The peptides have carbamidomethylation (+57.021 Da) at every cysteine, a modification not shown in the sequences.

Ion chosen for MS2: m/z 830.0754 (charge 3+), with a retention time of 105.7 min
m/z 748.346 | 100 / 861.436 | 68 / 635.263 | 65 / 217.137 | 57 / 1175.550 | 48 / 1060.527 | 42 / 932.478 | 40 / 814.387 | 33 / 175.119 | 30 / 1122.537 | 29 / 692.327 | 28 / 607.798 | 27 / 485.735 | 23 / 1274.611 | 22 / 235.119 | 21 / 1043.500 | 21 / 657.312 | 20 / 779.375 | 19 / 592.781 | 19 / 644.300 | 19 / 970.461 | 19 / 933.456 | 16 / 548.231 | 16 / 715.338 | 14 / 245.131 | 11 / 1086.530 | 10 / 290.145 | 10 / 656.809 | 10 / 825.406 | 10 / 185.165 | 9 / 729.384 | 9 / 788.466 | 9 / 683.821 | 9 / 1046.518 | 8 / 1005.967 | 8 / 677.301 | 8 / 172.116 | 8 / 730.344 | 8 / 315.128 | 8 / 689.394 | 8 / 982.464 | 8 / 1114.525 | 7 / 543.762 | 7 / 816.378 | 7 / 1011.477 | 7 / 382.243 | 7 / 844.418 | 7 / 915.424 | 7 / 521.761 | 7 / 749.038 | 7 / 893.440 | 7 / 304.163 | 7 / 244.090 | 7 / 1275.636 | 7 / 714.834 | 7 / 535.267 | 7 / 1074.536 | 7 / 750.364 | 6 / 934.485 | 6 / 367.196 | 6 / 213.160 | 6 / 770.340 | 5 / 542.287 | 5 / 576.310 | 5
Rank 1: MLPHLHNGWQVDQAILSEEDR, 99%
Elemental formula: C108H166N32O34S | Calculated mass: 2487.1965 Da | Bond coverage: 13 of 20 | Taxon: Homo sapiens | Measured neutral mass: 2487.204 Da | Stretches of unproven order: M1-L2, P3-H6, N7-W9
Marked peaks: 175.119 is y1, 217.137 is a2, 235.119 is internal PH, 245.131 is b2, 290.145 is y2, 315.128 is internal DQA, 521.761 is y9-H2O++, 543.762 is b9++, 548.231 is y4, 607.798 is b10++, 635.263 is y5, 729.384 is b6, 730.344 is y6-H2O, 748.346 is y6, 814.387 is b14++, 861.436 is y7, 932.478 is y8, 1043.500 is y9-NH3, 1060.527 is y9, 1086.530 is b9, 1122.537 is y19++, 1175.550 is y10, 1274.611 is y11

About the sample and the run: Sample source (organism): Homo sapiens. Recorded for this sample: strain: LoVo. Fragmentation mode: HCD.